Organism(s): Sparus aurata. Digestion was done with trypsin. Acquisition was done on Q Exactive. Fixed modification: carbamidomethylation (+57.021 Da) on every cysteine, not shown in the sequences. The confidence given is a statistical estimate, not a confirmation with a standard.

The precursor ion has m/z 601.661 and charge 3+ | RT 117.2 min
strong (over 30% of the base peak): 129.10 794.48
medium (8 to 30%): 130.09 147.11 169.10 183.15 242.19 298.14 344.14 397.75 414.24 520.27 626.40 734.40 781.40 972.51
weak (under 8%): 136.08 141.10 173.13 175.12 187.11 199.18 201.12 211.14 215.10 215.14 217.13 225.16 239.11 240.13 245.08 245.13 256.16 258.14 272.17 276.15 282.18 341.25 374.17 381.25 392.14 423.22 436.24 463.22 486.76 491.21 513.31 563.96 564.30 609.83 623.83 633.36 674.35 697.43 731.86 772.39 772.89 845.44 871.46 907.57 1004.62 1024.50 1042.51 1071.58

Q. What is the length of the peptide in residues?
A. Length: 15 residues.

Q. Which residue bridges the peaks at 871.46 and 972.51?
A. Spacing 101.05 -> threonine (T), residue mass 101.05.

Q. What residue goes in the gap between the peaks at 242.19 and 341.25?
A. Delta = 99.06; match: valine (V) (residue mass 99.07).

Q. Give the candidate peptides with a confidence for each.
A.
- LKVDEFVTHTLPFEK	confident

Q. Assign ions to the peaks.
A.
mz,ion
129.10,y1-H2O
520.27,y4
147.11,y1
781.40,y13^2
972.51,y8
242.19,b2
734.40,y6
130.09,y1-NH3
344.14,int(VDE)
258.14,y2-H2O
731.86,y12^2
276.15,y2
871.46,y7
564.30,y14^3 M+1
374.17,int(PFE)
633.36,y5
392.14,int(DEF)
491.21,int(VDEF)
1071.58,y9
341.25,b3
563.96,y14^3
436.24,y7^2
609.83,y10^2
674.35,y11^2
772.89,y13-H2O^2 M+1
423.22,y3
486.76,y8^2
845.44,y14^2
772.39,y13-H2O^2
225.16,b2-NH3